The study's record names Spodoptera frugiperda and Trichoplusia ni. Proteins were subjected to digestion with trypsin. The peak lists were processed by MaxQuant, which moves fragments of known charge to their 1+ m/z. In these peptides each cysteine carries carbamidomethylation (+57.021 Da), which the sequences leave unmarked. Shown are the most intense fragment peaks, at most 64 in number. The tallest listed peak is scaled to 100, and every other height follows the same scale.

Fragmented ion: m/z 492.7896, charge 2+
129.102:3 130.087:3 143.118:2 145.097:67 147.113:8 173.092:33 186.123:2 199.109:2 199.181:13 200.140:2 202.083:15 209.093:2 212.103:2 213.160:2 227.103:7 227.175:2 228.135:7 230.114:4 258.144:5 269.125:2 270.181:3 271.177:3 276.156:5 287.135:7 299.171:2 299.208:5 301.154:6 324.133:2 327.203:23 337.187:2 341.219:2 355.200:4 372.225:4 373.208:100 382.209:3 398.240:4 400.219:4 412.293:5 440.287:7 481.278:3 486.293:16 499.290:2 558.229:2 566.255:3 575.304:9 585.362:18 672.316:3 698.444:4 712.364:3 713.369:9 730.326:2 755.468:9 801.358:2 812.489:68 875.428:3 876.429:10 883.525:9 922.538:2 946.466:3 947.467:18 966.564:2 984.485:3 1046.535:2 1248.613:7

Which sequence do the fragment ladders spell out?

Precursor neutral mass is 983.565 Da (m/z 492.7896, charge state 2+).

Beginning at water plus a proton (19.018), read the y ions from the C-terminus:
y1 147.113: +128.095 = K
y2 276.156: +129.043 = E
y3 373.208: +97.052 = P
y4 486.293: +113.085 = L/I
y5 585.362: +99.069 = V
y6 698.444: +113.082 = L/I
y7 755.468: +57.024 = G
y8 812.489: +57.021 = G
y9 883.525: +71.036 = A
Whole peptide (MH+) minus the last y ion: 101.05 = T

b fragments, read from the N-terminus, starting with one proton (1.007):
b2 173.092: +172.085 = a mass that would fit A + T
b3 230.114: +57.022 = G
b4 287.135: +57.021 = G
b5 400.219: +113.084 = L/I
b6 499.290: +99.071 = V

This spectrum was matched to TAGGIVIPEK, which has a computed mass of 983.565 Da. Caveat: nothing in these steps tells L from I.

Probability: 0.99
Labelled peaks: y3 (373.208); y8 (812.489); a2 (145.097); b2 (173.092); int. GGIV (327.203); y5 (585.362); y4 (486.293); y7 (755.468); y9 (883.525); y1 (147.113); b4 (287.135); int. GGI (228.135); int. PE (227.103); y2 (276.156); y2-H2O (258.144); a5 (372.225); y6 (698.444); y3-H2O (355.200); b3 (230.114); b5 (400.219); y1-NH3 (130.087); y1-H2O (129.102); b6-H2O (481.278); b5-H2O (382.209); int. GIV (270.181); b4-H2O (269.125); b6 (499.290); int. PE-CO (199.109); int. PE-H2O (209.093); int. AGGI (299.171); b3-H2O (212.103); int. IV (213.160)